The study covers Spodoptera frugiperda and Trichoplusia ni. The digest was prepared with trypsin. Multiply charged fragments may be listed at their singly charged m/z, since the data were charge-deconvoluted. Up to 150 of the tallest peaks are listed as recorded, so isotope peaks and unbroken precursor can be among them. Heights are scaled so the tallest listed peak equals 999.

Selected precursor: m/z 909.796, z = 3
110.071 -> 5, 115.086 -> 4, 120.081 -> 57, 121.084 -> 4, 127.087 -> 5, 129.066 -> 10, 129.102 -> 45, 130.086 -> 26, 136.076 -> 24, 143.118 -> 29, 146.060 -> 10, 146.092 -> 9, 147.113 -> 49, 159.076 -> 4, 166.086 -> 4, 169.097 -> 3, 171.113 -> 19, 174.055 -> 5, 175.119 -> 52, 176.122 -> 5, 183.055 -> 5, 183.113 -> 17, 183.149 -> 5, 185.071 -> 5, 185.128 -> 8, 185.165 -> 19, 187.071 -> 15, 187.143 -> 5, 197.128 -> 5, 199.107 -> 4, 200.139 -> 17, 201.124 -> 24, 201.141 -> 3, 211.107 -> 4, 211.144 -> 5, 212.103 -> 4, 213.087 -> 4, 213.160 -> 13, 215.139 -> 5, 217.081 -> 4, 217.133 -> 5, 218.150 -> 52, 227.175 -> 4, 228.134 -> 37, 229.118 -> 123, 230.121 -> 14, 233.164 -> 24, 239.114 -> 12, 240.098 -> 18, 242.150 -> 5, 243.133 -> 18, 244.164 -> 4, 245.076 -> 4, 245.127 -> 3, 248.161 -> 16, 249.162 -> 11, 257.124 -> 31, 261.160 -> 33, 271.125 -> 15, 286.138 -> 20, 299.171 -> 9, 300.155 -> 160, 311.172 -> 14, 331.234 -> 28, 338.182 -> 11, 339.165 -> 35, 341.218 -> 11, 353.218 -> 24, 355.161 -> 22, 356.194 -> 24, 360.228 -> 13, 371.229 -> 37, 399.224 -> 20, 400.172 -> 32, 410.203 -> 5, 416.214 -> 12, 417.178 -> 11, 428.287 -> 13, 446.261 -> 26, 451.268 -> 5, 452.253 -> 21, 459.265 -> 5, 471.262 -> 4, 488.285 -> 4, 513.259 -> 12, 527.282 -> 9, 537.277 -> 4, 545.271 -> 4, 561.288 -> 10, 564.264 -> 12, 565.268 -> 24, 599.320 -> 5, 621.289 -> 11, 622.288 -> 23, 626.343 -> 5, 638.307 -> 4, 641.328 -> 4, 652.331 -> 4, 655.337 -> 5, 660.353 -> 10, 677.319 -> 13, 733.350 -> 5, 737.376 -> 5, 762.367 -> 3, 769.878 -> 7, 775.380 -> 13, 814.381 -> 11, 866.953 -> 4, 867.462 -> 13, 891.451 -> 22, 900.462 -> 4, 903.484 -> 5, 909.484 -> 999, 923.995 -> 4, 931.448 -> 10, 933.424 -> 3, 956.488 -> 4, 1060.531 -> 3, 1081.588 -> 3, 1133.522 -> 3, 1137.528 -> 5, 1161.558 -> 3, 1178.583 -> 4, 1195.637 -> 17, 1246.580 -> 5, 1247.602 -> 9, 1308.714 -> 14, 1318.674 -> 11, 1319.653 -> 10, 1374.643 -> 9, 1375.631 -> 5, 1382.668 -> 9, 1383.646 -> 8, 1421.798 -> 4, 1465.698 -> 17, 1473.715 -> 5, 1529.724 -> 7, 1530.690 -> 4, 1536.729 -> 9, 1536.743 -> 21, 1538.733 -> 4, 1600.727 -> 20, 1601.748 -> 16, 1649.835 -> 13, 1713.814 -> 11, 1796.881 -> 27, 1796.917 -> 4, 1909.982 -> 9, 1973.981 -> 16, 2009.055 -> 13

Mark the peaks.
147.113: y_1 +K
218.150: y_2 +A
331.234: y_3 +I
446.261: y_4 +D
561.288: y_5 +D
660.353: y_6 +V
775.380: y_7 +D
903.484: y_8 +K
1382.668: y_12
1600.727: y_14 +AM[Oxidation]
1713.814: y_15 +I
1973.981: y_17 +IF
229.118: b_2 +LD
300.155: b_3 +A
399.224: b_4 +V
527.282: b_5 +Q
655.337: b_6 +Q
129.102: y_1-H2O
130.086: y_1-NH3
200.139: y_2-H2O
1465.698: y_13-CH4SO
1536.729: y_14-CH4SO
1796.881: y_16-CH4SO
1909.982: y_17-CH4SO
211.107: b_2-H2O
737.376: b_7-NH3
201.124: a_2
371.229: a_4
286.138: internal DAV
299.171: internal AVQ
341.218: internal QVI
356.194: internal VQQ
360.228: internal VIF
488.285: internal QVIF
120.081: immonium F
121.084: immonium F isotope
201.141: y_2-H2O isotope
230.121: b_2 isotope

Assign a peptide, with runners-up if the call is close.
- LDAVQQVIFIAM[Oxidation]GFQM[Oxidation]KDVDDIAK	firm